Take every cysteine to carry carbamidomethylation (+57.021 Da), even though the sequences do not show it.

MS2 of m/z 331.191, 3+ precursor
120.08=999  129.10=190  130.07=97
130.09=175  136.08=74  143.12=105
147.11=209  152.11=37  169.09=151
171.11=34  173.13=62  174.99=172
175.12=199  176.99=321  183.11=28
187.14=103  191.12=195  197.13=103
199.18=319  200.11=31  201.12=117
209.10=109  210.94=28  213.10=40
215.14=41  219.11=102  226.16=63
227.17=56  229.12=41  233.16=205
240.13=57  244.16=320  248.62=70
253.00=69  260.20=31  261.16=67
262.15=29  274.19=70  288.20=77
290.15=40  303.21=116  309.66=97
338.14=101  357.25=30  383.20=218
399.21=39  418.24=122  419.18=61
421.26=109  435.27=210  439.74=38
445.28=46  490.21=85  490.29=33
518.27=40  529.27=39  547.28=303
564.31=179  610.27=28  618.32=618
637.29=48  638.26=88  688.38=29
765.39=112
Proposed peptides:
1) LLFAEDRK	0.99
Modified residues: none
Elemental formula: C45H74N12O13
Calculated monoisotopic mass: 990.5498 Da
Backbone bonds with an ion: 7 of 7
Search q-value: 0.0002
Precursor neutral mass: 990.551 Da
Assigned peaks:
- y1, 147.11
- y2, 303.21
- y2^2, 152.11
- y3, 418.24
- y4, 547.28
- y5, 618.32
- y5^2, 309.66
- y6, 765.39
- y6^2, 383.20
- y7^2, 439.74
- b2, 227.17
- b4, 445.28
- y1-H2O, 129.10
- y1-NH3, 130.09
- y4-H2O, 529.27
- a2, 199.18
- int. FA-CO, 191.12
- int. FA, 219.11
- int. LF-CO, 233.16
- int. LF, 261.16
- F immonium, 120.08

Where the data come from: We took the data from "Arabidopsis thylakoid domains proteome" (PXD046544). The sample was sourced from Arabidopsis thaliana. Experimental condition: strain: Col-0; genotype: wild type; material: thylakoid stroma lamellae fraction. Digestion of the proteins employed trypsin. The peptide ions were fragmented by HCD; the mass spectrometer was Q Exactive.